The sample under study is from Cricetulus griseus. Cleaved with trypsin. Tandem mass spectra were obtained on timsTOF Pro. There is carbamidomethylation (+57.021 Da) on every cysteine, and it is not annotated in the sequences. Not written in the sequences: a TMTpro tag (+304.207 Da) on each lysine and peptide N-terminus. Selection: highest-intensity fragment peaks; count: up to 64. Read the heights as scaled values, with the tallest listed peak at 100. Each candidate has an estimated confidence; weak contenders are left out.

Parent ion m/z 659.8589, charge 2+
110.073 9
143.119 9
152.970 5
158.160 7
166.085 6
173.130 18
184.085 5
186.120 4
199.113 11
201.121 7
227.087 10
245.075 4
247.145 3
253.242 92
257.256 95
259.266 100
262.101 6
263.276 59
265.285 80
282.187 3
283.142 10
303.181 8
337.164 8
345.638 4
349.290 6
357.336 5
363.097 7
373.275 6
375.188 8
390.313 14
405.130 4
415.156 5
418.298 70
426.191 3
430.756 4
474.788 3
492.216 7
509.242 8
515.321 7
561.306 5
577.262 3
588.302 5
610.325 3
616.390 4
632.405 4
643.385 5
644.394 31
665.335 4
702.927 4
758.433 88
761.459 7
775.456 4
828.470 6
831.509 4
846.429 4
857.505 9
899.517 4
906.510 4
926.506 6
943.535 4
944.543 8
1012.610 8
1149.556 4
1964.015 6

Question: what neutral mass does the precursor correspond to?
Using (m/z − 1.00728) × 2, the mass is 1317.703 Da.

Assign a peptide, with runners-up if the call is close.
IPENVSLQD
Certainty: near certain

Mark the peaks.
245.08 y2-NH3, 262.10 y2, 375.19 y3, 418.30 b1, 644.39 b3, 758.43 b4, 857.51 b5, 944.54 b6

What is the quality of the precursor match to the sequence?
Theory gives m/z 659.8623; the error is then -5.2 ppm.